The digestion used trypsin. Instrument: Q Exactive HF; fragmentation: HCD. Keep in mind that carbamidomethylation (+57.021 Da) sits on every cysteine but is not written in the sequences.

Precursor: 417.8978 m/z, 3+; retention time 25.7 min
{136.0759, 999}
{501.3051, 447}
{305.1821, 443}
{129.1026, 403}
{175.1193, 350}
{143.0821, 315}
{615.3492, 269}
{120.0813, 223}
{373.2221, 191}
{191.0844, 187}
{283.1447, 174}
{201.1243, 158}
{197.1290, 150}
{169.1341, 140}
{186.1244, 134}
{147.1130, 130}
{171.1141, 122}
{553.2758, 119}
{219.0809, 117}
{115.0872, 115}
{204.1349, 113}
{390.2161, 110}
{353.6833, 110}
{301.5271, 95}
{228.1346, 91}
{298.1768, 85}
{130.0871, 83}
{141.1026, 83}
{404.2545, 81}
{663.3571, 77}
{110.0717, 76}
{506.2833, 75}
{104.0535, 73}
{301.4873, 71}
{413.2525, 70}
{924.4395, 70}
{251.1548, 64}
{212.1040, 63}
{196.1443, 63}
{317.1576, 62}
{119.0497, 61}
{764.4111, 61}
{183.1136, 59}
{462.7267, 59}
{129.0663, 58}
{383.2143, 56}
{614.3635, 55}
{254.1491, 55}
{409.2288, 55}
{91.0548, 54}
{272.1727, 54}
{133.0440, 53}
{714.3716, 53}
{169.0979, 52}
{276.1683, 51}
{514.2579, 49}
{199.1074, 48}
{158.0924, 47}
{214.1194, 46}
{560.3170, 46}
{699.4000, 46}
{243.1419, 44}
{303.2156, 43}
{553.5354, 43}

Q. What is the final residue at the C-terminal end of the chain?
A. Lysine [K].

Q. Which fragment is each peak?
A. 147.1130 -> y(1) +K | 204.1349 -> y(2) +G | 305.1821 -> y(3) +T | 404.2545 -> y(4) +V | 501.3051 -> y(5) +P | 251.1548 -> y(5)^2 | 699.4000 -> y(7) +PT | 553.2758 -> b(4) | 129.1026 -> y(1)-18 | 130.0871 -> y(1)-17 | 186.1244 -> y(2)-18 | 317.1576 -> b(5)-17^2 | 283.1447 -> a(2) | 298.1768 -> TPV internal | 390.2161 -> FKN internal | 120.0813 -> immonium F | 136.0759 -> immonium Y

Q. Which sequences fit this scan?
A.
* YFKNPTPVTGK | 99%

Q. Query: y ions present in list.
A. y1, y2, y3, y4, y5 and y7.

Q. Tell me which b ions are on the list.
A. b4.

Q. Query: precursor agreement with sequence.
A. Expected m/z 417.8959; deviation +4.5 ppm.

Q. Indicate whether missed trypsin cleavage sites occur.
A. Missed cleavage count: 1; located after K3.